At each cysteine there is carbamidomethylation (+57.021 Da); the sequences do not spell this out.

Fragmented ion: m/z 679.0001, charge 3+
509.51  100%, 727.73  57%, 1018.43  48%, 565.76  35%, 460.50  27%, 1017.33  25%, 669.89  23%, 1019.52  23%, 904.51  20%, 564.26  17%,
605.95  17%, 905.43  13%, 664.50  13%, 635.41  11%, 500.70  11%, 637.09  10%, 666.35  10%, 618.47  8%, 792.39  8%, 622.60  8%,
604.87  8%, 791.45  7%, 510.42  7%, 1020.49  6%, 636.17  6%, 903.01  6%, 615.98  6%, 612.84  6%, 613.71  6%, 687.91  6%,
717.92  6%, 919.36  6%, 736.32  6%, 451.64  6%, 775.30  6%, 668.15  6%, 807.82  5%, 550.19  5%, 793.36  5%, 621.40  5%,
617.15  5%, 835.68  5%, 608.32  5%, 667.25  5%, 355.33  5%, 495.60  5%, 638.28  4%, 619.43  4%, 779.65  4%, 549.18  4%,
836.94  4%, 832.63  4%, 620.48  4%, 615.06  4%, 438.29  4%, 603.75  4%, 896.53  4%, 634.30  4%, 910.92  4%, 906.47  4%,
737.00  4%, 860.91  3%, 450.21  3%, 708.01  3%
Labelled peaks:
- y4, 564.26
- y6, 792.39
- y8, 1017.33
- y8²⁺, 509.51
- y9²⁺, 565.76
- y12²⁺, 727.73
- y13²⁺, 791.45
- y15²⁺, 904.51
- b9, 1018.43
- b16³⁺, 635.41
- y8-H3PO4²⁺ or y7²⁺, 460.50
- b12-H2O²⁺ or y11-H2O²⁺, 669.89
- y6 M+1, 793.36
- b9 M+1, 1019.52
ID: KVPEQPPELPQLDS(ph)QHL
Certainty: firm
Elemental formula: C87H140N23O31P
Explained intensity: 58%
Backbone bonds with an ion: 8 of 16
Source protein: Nucleobindin-1 (Nucb1, Q02819)
Protein's organism: Mus musculus
Observed mass: 2033.978 Da
Stretches of unproven order: K1-V2, P3-E4, P6-E8, P10-Q11, L12-D13, S14-H16

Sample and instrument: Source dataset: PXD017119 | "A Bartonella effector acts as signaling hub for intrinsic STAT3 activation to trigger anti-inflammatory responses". The sample analysed here came from Mus musculus. Analysis was carried out on LTQ Orbitrap Elite. Fragments were measured at unit resolution, so match them within 0.5 m/z.